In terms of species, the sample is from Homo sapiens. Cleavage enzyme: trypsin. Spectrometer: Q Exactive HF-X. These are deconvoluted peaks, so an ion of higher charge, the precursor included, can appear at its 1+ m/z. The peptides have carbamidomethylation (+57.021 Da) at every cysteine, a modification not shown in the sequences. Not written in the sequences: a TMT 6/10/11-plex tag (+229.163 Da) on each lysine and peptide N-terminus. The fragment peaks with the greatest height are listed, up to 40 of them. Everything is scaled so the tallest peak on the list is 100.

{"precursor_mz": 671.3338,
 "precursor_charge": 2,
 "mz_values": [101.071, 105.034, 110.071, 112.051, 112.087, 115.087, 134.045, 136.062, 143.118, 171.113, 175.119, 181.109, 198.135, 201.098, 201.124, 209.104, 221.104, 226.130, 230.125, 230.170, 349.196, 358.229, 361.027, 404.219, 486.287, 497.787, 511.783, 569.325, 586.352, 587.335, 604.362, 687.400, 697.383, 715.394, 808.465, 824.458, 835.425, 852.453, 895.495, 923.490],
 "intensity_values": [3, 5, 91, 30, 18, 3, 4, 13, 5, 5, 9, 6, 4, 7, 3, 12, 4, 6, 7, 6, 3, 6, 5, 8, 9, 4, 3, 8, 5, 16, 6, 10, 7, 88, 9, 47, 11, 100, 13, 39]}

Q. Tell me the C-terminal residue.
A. D = aspartate.

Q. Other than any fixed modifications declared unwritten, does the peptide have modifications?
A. No.

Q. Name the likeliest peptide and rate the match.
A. QQTQHAVEGD 99%

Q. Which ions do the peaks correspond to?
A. 101.071 [Imm-Q], 110.071 [Imm-H], 134.045 [y1], 143.118 [internal AV-CO], 171.113 [internal AV], 181.109 [internal HA-CO], 209.104 [internal HA], 230.170 [cleaved tag], 358.229 [b1], 486.287 [b2], 511.783 [b7²⁺], 569.325 [b3-H2O], 587.335 [b3], 687.400 [a4], 697.383 [b4-H2O], 715.394 [b4], 824.458 [a5], 835.425 [b5-NH3], 852.453 [b5], 895.495 [a6], 923.490 [b6]

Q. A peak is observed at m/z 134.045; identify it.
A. Peak m/z 134.045 -> y1: the last residue (D), charge 1+.

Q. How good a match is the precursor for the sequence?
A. Compared with the calculated m/z (671.3334), the error amounts to +0.5 ppm.

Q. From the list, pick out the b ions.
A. b1, b2, b3, b4, b5, b6 and b7.